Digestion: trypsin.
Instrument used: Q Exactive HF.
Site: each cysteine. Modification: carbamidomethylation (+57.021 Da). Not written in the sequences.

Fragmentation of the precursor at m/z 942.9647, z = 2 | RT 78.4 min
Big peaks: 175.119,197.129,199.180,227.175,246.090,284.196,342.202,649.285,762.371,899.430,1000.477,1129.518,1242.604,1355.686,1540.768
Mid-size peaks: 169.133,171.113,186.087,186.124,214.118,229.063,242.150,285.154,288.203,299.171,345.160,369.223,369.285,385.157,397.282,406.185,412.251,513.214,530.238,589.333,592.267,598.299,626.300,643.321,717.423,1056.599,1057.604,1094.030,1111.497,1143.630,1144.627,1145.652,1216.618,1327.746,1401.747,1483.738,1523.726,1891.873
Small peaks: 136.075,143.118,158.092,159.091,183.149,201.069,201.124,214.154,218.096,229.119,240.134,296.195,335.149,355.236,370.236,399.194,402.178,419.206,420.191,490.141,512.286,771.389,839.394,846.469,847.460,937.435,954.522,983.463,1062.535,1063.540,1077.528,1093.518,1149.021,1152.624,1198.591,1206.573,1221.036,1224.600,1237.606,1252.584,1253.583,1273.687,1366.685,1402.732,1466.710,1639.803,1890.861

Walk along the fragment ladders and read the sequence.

Neutral precursor mass: 1883.915 Da, from m/z 942.9647 at charge 2+.

y ladder as read from the C-terminus, with water plus a proton (19.018) as the base:
y1 175.119: +156.101 = R
y2 335.149: +160.030 = C(+57.02)
y3 406.185: +71.036 = A
y4 592.267: +186.082 = W
y5 649.285: +57.018 = G
y6 762.371: +113.086 = L/I
y7 899.430: +137.059 = H
y8 1000.477: +101.047 = T
y9 1129.518: +129.041 = E
y10 1242.604: +113.086 = L/I
y11 1355.686: +113.082 = L/I
y12 1483.738: +128.052 = Q
y13 1540.768: +57.030 = G
End of the y ladder to MH+: 344.15 = residues left unassigned

In the b series, reading runs from the N-terminus and begins at a proton (1.007):
b2 246.090: +245.083 = a gap that could be M + N
b3 345.160: +99.070 = V
b4 402.178: +57.018 = G
b5 530.238: +128.060 = Q
b6 643.321: +113.083 = L/I

Partial sequence: [gap 245.083]VGQLLETHLGWACR. L stands for leucine or isoleucine, which have the same mass.

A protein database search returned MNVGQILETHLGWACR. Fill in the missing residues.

The gap of 245.083 is MN, calculated 245.083.
The peptide's calculated mass is 1883.913 Da.

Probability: 0.99
Identified fragments: 175.119 [y1 +R] | 335.149 [y2 +C] | 406.185 [y3 +A] | 592.267 [y4 +W] | 649.285 [y5 +G] | 762.371 [y6 +L] | 899.430 [y7 +H] | 1000.477 [y8 +T] | 1129.518 [y9 +E] | 1242.604 [y10 +L] | 1355.686 [y11 +I] | 1483.738 [y12 +Q] | 1540.768 [y13 +G] | 246.090 [b2 +MN] | 345.160 [b3 +V] | 402.178 [b4 +G] | 530.238 [b5 +Q] | 643.321 [b6 +I] | 158.092 [y1-NH3] | 1224.600 [y10-H2O] | 1466.710 [y12-NH3] | 229.063 [b2-NH3] | 385.157 [b4-NH3] | 513.214 [b5-NH3] | 626.300 [b6-NH3] | 218.096 [a2] | 143.118 [int LG-CO] | 171.113 [int LG] | 186.087 [int GQ] | 186.124 [int NV-CO] | 199.180 [int IL-CO] | 214.118 [int NV] | 214.154 [int QI-CO] | 227.175 [int IL] | 242.150 [int QI] | 285.154 [int VGQ] | 299.171 [int GQI] | 355.236 [int QIL] | 412.251 [int GQIL] | 159.091 [immonium W]